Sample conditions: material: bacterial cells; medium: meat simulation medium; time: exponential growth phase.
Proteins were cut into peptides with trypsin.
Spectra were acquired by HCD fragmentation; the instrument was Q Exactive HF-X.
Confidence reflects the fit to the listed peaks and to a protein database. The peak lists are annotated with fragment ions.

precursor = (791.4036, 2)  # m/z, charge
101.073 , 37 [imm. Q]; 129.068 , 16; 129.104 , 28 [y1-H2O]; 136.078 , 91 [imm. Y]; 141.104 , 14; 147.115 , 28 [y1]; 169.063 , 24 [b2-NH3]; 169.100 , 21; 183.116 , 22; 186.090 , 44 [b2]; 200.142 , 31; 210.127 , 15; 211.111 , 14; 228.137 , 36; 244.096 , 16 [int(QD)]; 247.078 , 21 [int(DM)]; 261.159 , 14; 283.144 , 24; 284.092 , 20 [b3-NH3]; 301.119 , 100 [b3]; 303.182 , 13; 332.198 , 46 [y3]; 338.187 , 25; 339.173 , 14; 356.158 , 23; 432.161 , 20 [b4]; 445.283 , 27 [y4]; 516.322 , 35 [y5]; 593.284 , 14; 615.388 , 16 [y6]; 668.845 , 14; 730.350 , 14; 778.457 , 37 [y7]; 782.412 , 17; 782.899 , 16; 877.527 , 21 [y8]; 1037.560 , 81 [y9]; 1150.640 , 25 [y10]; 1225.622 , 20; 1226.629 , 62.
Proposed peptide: GQDMIC(cam)VYVAIGQK
Estimated probability: 99%
PTMs: carbamidomethylation on C6
Cleavages seen: 11 of 13
Protein: ATP synthase subunit alpha (atpA, A0A1D2K0N9)
Location: 188-201
Observed mass: 1580.793 Da
Order taken from the database: G1-Q2, G12-Q13